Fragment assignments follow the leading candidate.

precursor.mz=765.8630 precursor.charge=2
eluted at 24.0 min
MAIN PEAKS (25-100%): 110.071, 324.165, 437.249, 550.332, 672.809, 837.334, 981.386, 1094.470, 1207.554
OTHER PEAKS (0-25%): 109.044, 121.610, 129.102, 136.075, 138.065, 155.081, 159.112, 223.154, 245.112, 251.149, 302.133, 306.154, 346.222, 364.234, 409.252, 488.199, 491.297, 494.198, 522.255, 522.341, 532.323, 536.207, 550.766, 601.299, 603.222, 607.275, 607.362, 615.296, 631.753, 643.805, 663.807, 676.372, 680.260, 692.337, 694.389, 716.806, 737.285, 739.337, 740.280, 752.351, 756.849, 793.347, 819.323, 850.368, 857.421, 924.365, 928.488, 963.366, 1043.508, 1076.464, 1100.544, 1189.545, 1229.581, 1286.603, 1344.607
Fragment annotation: y(2) at 245.112 | y(3) at 302.133 | y(5) at 488.199 | y(6) at 603.222 | y(7) at 740.280 | y(8) at 837.334 | y(9) at 924.365 | y(10) at 981.386 | y(11) at 1094.470 | y(12) at 1207.554 | y(13) at 1344.607 | y(13)^2 at 672.809 | b(3) at 324.165 | b(4) at 437.249 | b(5) at 550.332 | b(7) at 694.389 | b(9) at 928.488 | b(11) at 1100.544 | b(12) at 1229.581 | b(12)^2 at 615.296 | b(13) at 1286.603 | b(13)^2 at 643.805 | b(14)^2 at 692.337 | y(8)-18 at 819.323 | y(11)-18 at 1076.464 | y(12)-18 at 1189.545 | y(13)-18^2 at 663.807 | b(3)-18 at 306.154 | b(5)-18 at 532.323 | b(7)-18 at 676.372 | a(2) at 159.112 | a(4) at 409.252 | a(5) at 522.341 | parent-18^2 at 756.849 | int(GP) at 155.081 | int(HI-28) at 223.154 | int(HI) at 251.149 | int(HIL) at 364.234 | int(PHDGE) at 536.207 | immonium H at 110.071
Putative IDs:
#1 SVHILGSPHDGEGPE: high, 99%
Mods: none
Formula: C65H99N19O24
Calculated mass: 1529.7110 Da
Precursor error: +0.3 ppm
Bond coverage: 13 of 14

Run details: Recorded for this sample: organism: Tityus metuendus; material: crude soluble venom; extract: multi-enzymatic limited digestion (trypsin, Glu-C, chymotrypsin); method: nanoLC-MS/MS, Q Exactive Plus, positive mode, DDA Top12. Fragmentation was carried out by HCD.